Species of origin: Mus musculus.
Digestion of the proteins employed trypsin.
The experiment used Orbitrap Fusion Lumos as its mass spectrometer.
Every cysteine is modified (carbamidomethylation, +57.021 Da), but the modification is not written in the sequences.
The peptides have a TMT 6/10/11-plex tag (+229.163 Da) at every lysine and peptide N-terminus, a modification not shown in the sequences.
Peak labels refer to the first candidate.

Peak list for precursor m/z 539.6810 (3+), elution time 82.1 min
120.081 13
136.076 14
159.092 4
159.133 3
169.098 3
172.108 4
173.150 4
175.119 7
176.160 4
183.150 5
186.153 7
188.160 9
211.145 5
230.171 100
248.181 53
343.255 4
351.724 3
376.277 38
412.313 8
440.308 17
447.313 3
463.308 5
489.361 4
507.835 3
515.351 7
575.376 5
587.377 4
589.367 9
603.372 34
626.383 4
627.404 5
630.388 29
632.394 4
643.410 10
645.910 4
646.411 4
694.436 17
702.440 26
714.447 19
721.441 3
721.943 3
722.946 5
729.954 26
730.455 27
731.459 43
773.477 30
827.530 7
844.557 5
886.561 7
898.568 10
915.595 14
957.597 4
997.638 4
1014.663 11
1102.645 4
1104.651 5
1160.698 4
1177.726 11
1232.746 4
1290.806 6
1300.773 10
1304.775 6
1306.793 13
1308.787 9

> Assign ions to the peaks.
imm(Y) = 136.08, intact tag = 230.17, y(1)+ = 376.28, a(2)+ = 412.31, b(2)+ = 440.31, y(7)++ = 507.84, y(2)-NH3+ = 515.35, a(3)+ = 575.38, y(8)++ = 589.37, b(3)+ = 603.37, y(3)-NH3+ = 643.41, y(9)++ = 645.91, y(9)++ iso1 = 646.41, b(4)+ = 702.44, y(4)-NH3+ = 714.45, b(5)+ = 773.48, y(5)-NH3+ = 827.53, y(5)+ = 844.56, b(6)+ = 886.56, y(6)-NH3+ = 898.57, y(6)+ = 915.60, b(7)+ = 957.60, y(7)-NH3+ = 997.64, y(7)+ = 1014.66, y(8)-NH3+ = 1160.70, y(8)+ = 1177.73, y(9)+ = 1290.81

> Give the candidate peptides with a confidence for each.
* PLYVALAQRK, 0.99

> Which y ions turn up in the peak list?
y1, y5, y6, y7, y8 and y9.